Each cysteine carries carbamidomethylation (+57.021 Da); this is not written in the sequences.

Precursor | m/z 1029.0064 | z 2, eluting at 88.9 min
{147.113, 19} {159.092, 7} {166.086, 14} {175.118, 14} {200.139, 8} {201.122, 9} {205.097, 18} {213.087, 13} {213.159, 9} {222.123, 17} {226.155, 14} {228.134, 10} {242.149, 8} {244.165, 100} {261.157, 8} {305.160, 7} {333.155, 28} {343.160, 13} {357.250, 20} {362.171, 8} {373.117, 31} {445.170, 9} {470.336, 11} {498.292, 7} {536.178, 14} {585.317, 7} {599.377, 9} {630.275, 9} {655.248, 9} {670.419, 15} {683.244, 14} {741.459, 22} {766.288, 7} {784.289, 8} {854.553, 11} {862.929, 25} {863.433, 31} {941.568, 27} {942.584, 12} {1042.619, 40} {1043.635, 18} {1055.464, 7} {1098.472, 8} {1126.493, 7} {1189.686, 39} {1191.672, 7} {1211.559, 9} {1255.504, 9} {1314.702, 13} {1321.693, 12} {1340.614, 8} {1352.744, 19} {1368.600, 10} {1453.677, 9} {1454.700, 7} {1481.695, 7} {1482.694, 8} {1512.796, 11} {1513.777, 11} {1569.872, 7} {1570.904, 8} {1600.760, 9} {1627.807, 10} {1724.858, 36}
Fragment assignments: 147.113 y1+ | 244.165 y2+ | 357.250 y3+ | 470.336 y4+ | 599.377 y5+ | 670.419 y6+ | 741.459 y7+ | 941.568 y9+ | 1042.619 y10+ | 1189.686 y11+ | 1352.744 y12+ | 1512.796 y13+ | 1627.807 y14+ | 1724.858 y15+ | 862.929 y15++ | 205.097 b2+ | 333.155 b3+ | 226.155 y2-H2O+ | 305.160 a3+ | 201.122 int SL | 213.087 int PD | 373.117 int PDC | 536.178 int PDCY | 863.433 y15++ M+1
Leading candidate: FGQPDCYFTSLAAELLPK
Probability correct: 99%
Chemical formula: C95H141N21O28S
Error: +0.3 ppm
Share of listed intensity explained: 60%
Bond coverage: 15 of 17
Neutral mass: 2055.998 Da
Stretches of unproven order: F1-G2, S10-L11

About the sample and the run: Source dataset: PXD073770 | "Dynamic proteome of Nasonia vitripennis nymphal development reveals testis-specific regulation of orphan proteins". The sample under study is from Nasonia vitripennis. The enzyme used for digestion was trypsin. The experiment used Q Exactive HF as its mass spectrometer.